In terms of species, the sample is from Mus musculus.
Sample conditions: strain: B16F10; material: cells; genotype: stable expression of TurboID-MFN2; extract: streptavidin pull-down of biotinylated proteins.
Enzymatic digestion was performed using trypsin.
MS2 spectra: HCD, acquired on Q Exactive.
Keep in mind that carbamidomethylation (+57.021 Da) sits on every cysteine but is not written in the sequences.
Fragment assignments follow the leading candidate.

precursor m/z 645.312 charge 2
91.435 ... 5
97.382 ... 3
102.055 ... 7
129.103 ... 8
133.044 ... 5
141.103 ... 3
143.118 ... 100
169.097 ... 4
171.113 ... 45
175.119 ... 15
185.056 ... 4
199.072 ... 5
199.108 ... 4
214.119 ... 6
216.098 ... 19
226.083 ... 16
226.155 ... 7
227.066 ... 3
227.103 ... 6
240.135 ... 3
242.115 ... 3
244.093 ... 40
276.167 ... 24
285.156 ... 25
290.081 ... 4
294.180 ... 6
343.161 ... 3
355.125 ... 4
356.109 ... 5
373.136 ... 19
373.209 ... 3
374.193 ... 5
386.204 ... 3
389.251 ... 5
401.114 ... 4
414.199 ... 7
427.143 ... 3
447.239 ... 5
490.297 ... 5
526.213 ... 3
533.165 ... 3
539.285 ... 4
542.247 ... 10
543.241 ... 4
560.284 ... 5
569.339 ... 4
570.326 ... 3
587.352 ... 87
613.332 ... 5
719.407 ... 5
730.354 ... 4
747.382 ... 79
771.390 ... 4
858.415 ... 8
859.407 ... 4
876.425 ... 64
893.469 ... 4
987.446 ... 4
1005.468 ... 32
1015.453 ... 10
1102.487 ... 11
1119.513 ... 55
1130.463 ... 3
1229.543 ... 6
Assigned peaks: y1 175.119, y2 276.167, y3 389.251, y4 490.297, y5 587.352, y5++ 294.180, y6 747.382, y6++ 374.193, y7 876.425, y8 1005.468, y9 1119.513, b2 171.113, b3 285.156, b4 414.199, b5 543.241, y5-H2O 569.339, y5-NH3 570.326, y6-NH3 730.354, y7-H2O 858.415, y9-NH3 1102.487, b5-NH3 526.213, a2 143.118, a4 386.204, int PT 199.108, int VN 214.119, int NE-CO 216.098, int NE-H2O 226.083, int NE 244.093, int EC 290.081, int VNE 343.161, int NEE-H2O 355.125, int NEE 373.136, int NEEC 533.165, E immonium 102.055, C(cam) immonium 133.044
Likeliest peptide: AVNEECPTITR (prob. 99%)
Modified residues: only the fixed ones
Formula: C52H88N16O20S
Intensity explained: 84%
Cleavages seen: 9 of 10
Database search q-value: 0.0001
Protein: Adipocyte enhancer-binding protein 1 (Aebp1, Q640N1)
Residues: 567-577
Taxon: Mus musculus
Observed mass: 1288.609 Da
Residues the ladder does not order: A1-V2